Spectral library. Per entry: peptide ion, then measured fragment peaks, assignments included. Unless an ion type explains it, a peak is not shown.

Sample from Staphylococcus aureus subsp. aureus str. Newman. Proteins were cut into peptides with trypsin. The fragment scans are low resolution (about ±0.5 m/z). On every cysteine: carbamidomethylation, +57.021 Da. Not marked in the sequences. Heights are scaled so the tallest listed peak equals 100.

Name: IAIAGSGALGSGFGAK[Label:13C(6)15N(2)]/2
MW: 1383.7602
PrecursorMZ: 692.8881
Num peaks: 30
298.17 15 b3
341.27 4 a4
369.23 11 b4
426.31 4 b5
487.34 16 y5
495.35 8 b6-H2O
513.42 5 b6
570.41 7 b7
574.44 30 y6
600.90 45 y14^2
623.49 21 b8-H2O
631.40 100 y7
641.35 30 b8
683.71 68 precursor-H2O^2
736.59 26 b9-H2O
744.46 43 y8
754.60 41 b9
811.56 19 b10
815.56 31 y9
816.61 5 y9 iso1
872.55 57 y10
937.51 8 b12-H2O
955.70 5 b12
959.56 34 y11
998.65 14 y12-H2O
1016.70 100 y12
1087.72 64 y13
1102.70 13 b13
1200.74 13 y14
1230.76 8 b15
Confidence in the match: high

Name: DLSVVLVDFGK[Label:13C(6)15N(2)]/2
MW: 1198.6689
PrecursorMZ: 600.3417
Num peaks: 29
201.11 14 a2
229.14 9 b2
298.08 21 b3-H2O
316.15 7 b3
341.24 3 y3-H2O
359.23 9 y3
397.17 34 b4-H2O
398.01 2 b4-H2O iso1
415.25 10 b4
474.28 28 y4
496.32 14 b5-H2O
514.30 24 b5
573.34 41 y5
591.20 76 precursor-H2O^2
609.44 9 b6-H2O
627.36 20 b6
686.43 60 y6
687.41 4 y6 iso1
708.49 8 b7-H2O
726.52 19 b7
785.55 100 y7
786.52 6 y7 iso1
823.47 4 b8-H2O
841.58 9 b8
884.58 17 y8
970.62 5 b9-H2O
971.63 52 y9
988.65 5 b9
989.64 1 b9 iso1
Confidence in the match: high

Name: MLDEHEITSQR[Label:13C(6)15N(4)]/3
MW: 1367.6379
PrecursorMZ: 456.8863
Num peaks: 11
217.09 11 a2
245.14 5 b2
400.25 3 y3
440.96 20 y7^2
496.43 3 y8-H2O^2
501.36 9 y4
505.30 6 y8^2
553.96 4 y9-H2O^2
562.86 100 y9^2
614.53 4 y5
619.42 80 y10^2
Confidence in the match: high

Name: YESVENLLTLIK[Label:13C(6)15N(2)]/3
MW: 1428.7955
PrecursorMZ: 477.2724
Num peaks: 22
155.22 4 y1
268.23 5 y2
293.14 6 b2
354.94 8 y6^2
361.97 9 b6^2
381.33 9 y3
411.80 12 y7^2
418.25 38 b7^2
482.33 24 y4
516.51 5 b9-H2O^2
525.40 8 b9^2
560.40 20 y10-H2O^2
595.55 100 y5
629.61 8 b11-H2O^2
638.49 15 b11^2
708.65 11 y6
722.39 70 b6
822.65 8 y7
835.51 27 b7
836.51 4 b7 iso1
1031.63 2 b9-H2O
1162.74 2 b10
Confidence in the match: high